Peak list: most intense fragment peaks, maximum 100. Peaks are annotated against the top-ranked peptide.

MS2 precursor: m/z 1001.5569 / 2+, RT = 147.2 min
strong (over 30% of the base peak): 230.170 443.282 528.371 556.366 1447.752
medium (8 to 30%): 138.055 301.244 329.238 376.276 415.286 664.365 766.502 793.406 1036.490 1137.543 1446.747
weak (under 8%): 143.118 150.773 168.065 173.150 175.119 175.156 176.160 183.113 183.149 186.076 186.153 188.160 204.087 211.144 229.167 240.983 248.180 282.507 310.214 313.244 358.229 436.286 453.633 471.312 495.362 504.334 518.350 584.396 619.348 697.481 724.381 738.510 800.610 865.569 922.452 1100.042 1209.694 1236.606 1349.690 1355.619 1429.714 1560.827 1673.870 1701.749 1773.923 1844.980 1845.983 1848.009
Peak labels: 376.276 -> y1 | 504.334 -> y2 | 664.365 -> y3 | 793.406 -> y4 | 922.452 -> y5 | 1036.490 -> y6 | 1137.543 -> y7 | 1236.606 -> y8 | 1349.690 -> y9 | 1446.747 -> y10 | 1673.870 -> y12 | 329.238 -> b1 | 443.282 -> b2 | 556.366 -> b3 | 766.502 -> b5 | 865.569 -> b6 | 1209.694 -> b9 | 1429.714 -> y10-NH3 | 301.244 -> a1 | 415.286 -> a2 | 528.371 -> a3 | 738.510 -> a5 | 183.149 -> internal IP-CO | 211.144 -> internal IP | 310.214 -> internal PLV | 230.170 -> intact tag | 1447.752 -> y10 isotope
Best hit: [TMT6plex]-VNIPLVTNEEC[Carbamidomethyl]QK[TMT6plex]
Probability correct: 99%
Modified residues: a TMT 6/10/11-plex tag on the N-terminus, carbamidomethylation on C11 and a TMT 6/10/11-plex tag on K13
Chemical formula: C81[13C]8H150N20[15N]2O27S
Precursor error: +1.1 ppm
Explained intensity: 82%
Cleavages seen: 12 of 12
Measured neutral mass: 2001.099 Da
Residues whose order the peaks leave open: none

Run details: Species of origin: Homo sapiens. Conditions of this sample: material: lung tissue; clinical group: never-smoker lung adenocarcinoma without EGFR or ALK alteration; extract: tryptic peptides, high-pH reversed-phase fraction, global proteome; fraction: 4. The digesting enzyme was trypsin. Instrument: Q Exactive; fragmentation: HCD.